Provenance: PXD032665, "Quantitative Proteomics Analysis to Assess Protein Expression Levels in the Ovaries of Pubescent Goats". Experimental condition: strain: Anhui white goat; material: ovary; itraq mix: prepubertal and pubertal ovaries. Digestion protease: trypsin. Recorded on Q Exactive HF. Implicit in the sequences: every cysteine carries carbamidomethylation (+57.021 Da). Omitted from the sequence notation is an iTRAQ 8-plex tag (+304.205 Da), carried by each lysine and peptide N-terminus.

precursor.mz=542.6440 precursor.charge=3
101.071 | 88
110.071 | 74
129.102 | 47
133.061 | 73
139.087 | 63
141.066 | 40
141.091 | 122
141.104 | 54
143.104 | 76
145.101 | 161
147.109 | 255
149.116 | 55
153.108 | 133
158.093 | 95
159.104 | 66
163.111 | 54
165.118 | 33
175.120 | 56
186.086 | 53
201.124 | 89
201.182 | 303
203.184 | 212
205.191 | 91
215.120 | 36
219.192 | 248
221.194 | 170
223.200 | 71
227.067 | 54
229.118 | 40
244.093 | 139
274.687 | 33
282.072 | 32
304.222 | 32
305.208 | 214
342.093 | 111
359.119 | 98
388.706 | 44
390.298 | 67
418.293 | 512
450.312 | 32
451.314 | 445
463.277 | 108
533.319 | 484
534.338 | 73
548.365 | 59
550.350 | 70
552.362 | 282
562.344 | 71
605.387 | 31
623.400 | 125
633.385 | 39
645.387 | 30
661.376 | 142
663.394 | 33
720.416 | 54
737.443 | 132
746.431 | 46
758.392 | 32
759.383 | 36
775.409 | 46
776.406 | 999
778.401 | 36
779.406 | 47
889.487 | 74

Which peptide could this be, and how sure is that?
1) LDQDINATK (prob. 0.99)

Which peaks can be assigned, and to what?
101.071: Imm-Q
158.093: int(NA-CO)
186.086: int(NA)
201.124: int(DI-CO)
229.118: int(DI)
244.093: int(DQ)
305.208: cleaved tag
359.119: int(DQD)
390.298: a1
418.293: b1
451.314: y1
533.319: b2
552.362: y2
605.387: y3-H2O
623.400: y3
633.385: a3
661.376: b3
720.416: y4-NH3
737.443: y4
758.392: b4-H2O
759.383: b4-NH3
776.406: b4
889.487: b5

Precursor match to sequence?
Error in ppm: -8.8 (calculated m/z 542.6488).

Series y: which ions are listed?
y1, y2, y3 and y4.